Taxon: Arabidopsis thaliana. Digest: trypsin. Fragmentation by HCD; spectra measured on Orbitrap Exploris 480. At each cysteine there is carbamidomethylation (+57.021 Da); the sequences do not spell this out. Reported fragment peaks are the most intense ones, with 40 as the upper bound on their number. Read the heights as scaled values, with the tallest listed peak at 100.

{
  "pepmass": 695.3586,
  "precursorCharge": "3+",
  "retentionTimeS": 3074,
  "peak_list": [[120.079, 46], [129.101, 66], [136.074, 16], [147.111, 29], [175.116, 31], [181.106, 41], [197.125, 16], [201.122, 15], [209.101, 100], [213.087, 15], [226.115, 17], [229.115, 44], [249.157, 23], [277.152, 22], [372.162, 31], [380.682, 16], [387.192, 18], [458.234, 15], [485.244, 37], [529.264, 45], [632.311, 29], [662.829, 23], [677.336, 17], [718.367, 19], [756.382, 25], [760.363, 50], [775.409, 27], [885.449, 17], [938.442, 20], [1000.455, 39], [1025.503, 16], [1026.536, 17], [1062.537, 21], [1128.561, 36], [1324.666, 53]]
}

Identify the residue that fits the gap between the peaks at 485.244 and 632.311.
The peaks are 147.067 apart, matching phenylalanine (F) with residue mass 147.068.

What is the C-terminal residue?
Arginine, i.e. R.

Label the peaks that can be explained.
y1 (175.116) | y3 (387.192) | y4 (458.234) | y5 (529.264) | y7 (756.382) | y9 (1000.455) | y10 (1128.561) | y12 (1324.666) | y12^2+ (662.829) | b2 (209.101) | b3 (372.162) | b4 (485.244) | b5 (632.311) | b6 (760.363) | b6^2+ (380.682) | a2 (181.106) | internal PV (197.125) | internal QP (226.115) | internal YI-28 (249.157) | internal YI (277.152) | F immonium (120.079) | Y immonium (136.074)

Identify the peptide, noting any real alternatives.
HAYIFQPVKDENLAAPDR
Conf.: 99%